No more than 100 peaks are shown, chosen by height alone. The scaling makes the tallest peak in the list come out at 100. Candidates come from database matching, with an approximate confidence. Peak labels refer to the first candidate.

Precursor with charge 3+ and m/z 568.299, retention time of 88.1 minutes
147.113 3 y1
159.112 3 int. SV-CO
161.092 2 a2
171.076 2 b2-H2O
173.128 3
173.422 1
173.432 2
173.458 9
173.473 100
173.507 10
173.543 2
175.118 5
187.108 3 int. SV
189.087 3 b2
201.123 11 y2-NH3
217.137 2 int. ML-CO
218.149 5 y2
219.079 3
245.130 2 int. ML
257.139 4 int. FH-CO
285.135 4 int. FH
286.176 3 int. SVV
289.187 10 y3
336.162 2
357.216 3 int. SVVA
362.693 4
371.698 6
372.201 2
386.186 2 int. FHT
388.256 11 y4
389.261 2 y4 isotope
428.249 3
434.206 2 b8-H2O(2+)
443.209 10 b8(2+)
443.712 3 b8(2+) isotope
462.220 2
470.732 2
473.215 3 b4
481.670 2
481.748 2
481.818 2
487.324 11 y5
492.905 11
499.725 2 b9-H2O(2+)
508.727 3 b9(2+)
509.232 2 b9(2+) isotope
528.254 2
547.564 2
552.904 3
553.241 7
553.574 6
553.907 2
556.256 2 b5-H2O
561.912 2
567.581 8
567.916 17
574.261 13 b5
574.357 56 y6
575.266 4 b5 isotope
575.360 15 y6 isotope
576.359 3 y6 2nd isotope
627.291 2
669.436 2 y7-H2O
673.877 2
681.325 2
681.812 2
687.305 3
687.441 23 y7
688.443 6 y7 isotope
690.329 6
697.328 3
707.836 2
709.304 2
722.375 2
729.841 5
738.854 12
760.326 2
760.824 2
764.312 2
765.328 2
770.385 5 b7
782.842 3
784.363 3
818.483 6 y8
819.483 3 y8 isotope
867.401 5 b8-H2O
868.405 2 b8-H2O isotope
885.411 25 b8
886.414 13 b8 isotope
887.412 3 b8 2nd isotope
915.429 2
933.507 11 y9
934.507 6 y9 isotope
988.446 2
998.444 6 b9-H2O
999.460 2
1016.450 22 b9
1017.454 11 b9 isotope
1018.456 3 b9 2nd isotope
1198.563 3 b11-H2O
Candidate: TSFHTPVDMLSVVAAK, very strong
Formula: C76H123N19O23S | Bonds covered: 12 of 15 | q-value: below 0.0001 | Neutral mass: 1701.875 Da | Order not shown by the fragments: T1-S2, F3-H4, P6-V7

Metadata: The sample was sourced from Sus scrofa. Experimental condition: material: vocal fold; treatment: decellularized. Protein cleavage by trypsin. The experiment used Orbitrap Fusion as its mass spectrometer.